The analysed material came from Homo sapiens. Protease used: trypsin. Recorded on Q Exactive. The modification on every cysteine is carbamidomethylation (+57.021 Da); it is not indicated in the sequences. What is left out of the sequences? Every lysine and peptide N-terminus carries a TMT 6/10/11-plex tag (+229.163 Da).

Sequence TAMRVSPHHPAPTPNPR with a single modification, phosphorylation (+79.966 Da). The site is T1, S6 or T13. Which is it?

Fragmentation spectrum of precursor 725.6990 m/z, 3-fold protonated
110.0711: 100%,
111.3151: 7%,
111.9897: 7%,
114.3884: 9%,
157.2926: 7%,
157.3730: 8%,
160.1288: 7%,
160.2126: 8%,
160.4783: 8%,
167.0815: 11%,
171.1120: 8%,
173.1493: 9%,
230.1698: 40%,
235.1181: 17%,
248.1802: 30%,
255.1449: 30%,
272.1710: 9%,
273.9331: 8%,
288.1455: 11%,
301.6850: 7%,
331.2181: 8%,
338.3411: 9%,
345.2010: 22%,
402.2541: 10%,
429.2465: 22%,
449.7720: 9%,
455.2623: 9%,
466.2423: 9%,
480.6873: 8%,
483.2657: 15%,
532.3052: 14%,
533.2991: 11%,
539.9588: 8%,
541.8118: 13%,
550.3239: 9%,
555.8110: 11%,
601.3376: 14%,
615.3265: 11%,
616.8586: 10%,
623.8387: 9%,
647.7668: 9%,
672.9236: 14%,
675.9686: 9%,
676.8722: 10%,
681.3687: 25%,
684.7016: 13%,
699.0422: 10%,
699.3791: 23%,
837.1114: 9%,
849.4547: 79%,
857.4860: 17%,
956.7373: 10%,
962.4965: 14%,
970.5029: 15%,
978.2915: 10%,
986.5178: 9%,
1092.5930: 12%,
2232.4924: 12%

The peptide is TAMRVS[Phospho]PHHPAPTPNPR; the site is S6. Placement on S6 fits b4++ at 345.2010, b2+ at 402.2541 and b3+ at 533.2991; placement on T1 does not. The ion evidence from y6+ at 681.3687, y8+ at 849.4547 and y9+ at 986.5178 matches a modified S6 and not a modification on T13.

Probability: 0.99
Peak assignments: 110.0711: H immonium | 230.1698: intact tag | 235.1181: internal PH | 255.1449: y2-NH3+ | 272.1710: y2+ | 288.1455: internal MR | 331.2181: b1+ | 345.2010: b4++ | 402.2541: b2+ | 429.2465: b6-H3PO4++ | 466.2423: y4-NH3+ | 483.2657: y4+ | 533.2991: b3+ | 681.3687: y6+ | 849.4547: y8+ | 857.4860: b6-H3PO4+ | 986.5178: y9+